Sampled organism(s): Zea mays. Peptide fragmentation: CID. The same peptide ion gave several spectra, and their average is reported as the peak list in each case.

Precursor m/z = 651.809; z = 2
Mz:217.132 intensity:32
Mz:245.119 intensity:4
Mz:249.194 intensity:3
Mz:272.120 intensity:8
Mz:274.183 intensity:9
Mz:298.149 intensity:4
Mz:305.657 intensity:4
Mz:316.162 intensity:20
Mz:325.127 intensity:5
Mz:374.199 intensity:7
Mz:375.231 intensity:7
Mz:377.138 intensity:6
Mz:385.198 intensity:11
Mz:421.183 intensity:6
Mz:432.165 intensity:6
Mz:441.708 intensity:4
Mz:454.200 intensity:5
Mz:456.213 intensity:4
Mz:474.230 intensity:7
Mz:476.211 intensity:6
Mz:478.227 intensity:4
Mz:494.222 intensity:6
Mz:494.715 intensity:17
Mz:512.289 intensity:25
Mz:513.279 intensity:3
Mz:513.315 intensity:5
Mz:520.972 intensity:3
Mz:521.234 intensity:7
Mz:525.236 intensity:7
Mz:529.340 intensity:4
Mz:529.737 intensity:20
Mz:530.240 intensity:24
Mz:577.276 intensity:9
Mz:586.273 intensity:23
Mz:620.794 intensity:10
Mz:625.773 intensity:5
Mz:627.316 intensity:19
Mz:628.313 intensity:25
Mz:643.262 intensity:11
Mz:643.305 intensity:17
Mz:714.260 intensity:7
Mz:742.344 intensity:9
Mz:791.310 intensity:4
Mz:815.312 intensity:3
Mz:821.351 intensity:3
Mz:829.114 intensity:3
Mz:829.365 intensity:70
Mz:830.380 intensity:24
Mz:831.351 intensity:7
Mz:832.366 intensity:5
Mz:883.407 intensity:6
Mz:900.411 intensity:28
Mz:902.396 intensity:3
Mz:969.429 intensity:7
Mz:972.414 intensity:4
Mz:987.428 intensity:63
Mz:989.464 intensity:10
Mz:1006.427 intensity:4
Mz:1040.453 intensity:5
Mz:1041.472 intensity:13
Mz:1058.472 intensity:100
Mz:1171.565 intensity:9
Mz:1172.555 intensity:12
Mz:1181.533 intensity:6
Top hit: MLASASDDHTVR, near certain, 99%
Modified residues: none | Calculated mass: 1301.6034 Da | Intensity explained: 72% | Backbone bonds with an ion: 10 of 11
Explained peaks:
a2+: 217.132
y2+: 274.183
b3-H2O+: 298.149
b3+: 316.162
y3+: 375.231
y8-H2O++: 441.708
b5-H2O+: 456.213
b5+: 474.230
y9++: 494.222
y4+: 512.289
y10-NH3++: 521.234
y10++: 529.737
y10++ isotope: 530.240
y11-H2O++: 577.276
y11++: 586.273
y5+: 627.316
precursor-NH3++: 643.305
y6+: 742.344
b8+: 791.310
y7+: 829.365
y7+ isotope: 830.380
y8+: 900.411
y9-H2O+: 969.429
y9+: 987.428
y10-H2O+: 1040.453
y10-NH3+: 1041.472
y10+: 1058.472
y11+: 1171.565
y11+ isotope: 1172.555